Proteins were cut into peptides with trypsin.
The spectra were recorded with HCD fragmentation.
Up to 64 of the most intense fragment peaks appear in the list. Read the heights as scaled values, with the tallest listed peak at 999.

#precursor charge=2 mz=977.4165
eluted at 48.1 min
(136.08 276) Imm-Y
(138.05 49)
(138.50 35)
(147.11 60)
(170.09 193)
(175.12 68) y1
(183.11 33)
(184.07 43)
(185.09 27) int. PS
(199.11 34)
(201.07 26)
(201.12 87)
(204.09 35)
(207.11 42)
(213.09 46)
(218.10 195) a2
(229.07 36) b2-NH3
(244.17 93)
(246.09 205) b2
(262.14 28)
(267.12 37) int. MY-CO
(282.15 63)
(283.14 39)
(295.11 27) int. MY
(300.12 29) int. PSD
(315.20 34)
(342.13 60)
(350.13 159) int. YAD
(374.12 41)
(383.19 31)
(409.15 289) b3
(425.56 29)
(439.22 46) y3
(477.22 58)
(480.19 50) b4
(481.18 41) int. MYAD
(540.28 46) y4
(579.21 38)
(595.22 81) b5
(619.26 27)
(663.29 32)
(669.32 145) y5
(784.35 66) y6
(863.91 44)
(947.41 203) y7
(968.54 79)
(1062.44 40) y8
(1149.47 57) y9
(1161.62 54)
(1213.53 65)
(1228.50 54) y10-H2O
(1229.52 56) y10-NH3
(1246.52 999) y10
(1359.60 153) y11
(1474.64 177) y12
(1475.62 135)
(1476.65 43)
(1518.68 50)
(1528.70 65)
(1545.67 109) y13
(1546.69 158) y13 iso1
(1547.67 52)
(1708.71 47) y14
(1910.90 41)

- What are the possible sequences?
  NMYADLPSDYDETYTR (0.99)

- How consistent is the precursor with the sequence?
  The m/z should be 977.4122 in theory, so the error is +4.4 ppm.

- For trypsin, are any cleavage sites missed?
  Missed cleavages: none.

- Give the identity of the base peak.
  The ion observed at m/z 1246.52 is y10. It represents the last 10 residues (PSDYDETYTR), charge 1+.